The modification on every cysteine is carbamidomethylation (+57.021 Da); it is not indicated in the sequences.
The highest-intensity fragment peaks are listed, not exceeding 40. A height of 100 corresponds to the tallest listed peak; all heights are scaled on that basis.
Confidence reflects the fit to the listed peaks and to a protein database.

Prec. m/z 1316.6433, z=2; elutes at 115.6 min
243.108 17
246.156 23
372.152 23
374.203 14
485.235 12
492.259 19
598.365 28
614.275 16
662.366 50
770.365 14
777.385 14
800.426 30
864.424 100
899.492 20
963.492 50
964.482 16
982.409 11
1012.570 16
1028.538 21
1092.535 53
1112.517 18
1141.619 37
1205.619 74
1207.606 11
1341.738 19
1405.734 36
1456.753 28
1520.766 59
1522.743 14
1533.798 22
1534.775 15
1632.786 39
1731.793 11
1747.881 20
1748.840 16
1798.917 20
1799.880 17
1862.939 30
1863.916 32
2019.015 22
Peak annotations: 246.16 y2 +AR, 492.26 y4 +M[+15.9949]V, 662.37 y6 +GL, 777.39 y7 +D, 864.42 y8 +S, 963.49 y9 +V, 1092.54 y10 +E, 1205.62 y11 +L, 1405.73 y13 +SI, 1520.77 y14 +D, 1747.88 y16 +NI, 2019.02 y19 +GVD, 485.24 b4, 614.28 b5 +E, 770.37 b7 +GV, 1112.52 b10 +DNI, 598.37 y6-CH4SO, 800.43 y8-CH4SO, 899.49 y9-CH4SO, 1028.54 y10-CH4SO, 1141.62 y11-CH4SO, 1341.74 y13-CH4SO, 1798.92 y17-CH4SO, 982.41 b9-NH3, 1522.74 b14-H2O, 243.11 NQ internal, 372.15 ENQ internal
Peptide: IENQEGVDNIDSILEVSDGLM[+15.9949]VAR
Conf.: 99%
Molecular formula: C109H182N30O43S
Calculated monoisotopic mass: 2631.2698 Da
Precursor error: +0.9 ppm
Intensity explained: 75%
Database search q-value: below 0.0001
From protein: Pyruvate kinase (BATR1942_12375, A0ABM5M011)
Position in protein: 221-244
Observed mass: 2631.272 Da
Residues the ladder does not order: I1-Q4, G6-V7, N9-I10, S12-I13, G19-L20, M21-V22, A23-R24

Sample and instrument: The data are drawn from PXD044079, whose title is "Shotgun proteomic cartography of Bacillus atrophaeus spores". The sample was taken from Bacillus atrophaeus ATCC 9372. Conditions of this sample: strain: ATCC 9372; material: spores; extract: SDS-PAGE single band, trypsin digest. Digested with trypsin. Instrument = Q Exactive HF.